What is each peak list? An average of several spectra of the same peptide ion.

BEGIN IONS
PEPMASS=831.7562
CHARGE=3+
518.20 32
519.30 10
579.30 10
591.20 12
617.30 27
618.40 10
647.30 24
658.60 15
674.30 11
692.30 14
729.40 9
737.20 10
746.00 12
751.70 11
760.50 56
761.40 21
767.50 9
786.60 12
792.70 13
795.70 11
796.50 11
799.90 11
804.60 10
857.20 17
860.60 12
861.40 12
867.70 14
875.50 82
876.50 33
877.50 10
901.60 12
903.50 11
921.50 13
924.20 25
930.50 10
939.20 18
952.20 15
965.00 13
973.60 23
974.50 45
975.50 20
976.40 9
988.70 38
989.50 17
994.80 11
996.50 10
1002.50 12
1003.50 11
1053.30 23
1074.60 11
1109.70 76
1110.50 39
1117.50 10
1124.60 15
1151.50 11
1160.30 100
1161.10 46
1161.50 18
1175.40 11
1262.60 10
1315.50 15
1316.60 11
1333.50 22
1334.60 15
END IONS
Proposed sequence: TGM[Oxidation]VLVGGEITTSAWVDIEEITR
Confidence in the match: near certain
Elemental formula: C108H177N27O38S; Calculated mass: 2492.2469 Da; Backbone bonds with an ion: 13 of 22; Order taken from the database: T1-V6, G8-I10, T12-S13
Ions assigned: 647.30 (y5) | 875.50 (y7 +DI) | 974.50 (y8 +V) | 939.20 (y17^2) | 617.30 (b6) | 674.30 (b7 +G) | 973.60 (b10 +GEI) | 1074.60 (b11 +T) | 1262.60 (b13 +TS) | 1333.50 (b14 +A) | 867.70 (b17^2 +WVD) | 924.20 (b18^2 +I) | 1053.30 (b20^2 +EE) | 1109.70 (b21^2 +I) | 1160.30 (b22^2 +T) | 518.20 (y4 or b5) | 760.50 (y6 or b15^2) | 988.70 (y18^2 or b19^2) | 618.40 (b6 13C) | 876.50 (y7 13C) | 975.50 (y8 13C) | 1334.60 (b14 13C)

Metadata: The sample was obtained from Escherichia coli. MS/MS fragmentation: CID. Fragment masses are of low resolution, good to about 0.5 m/z.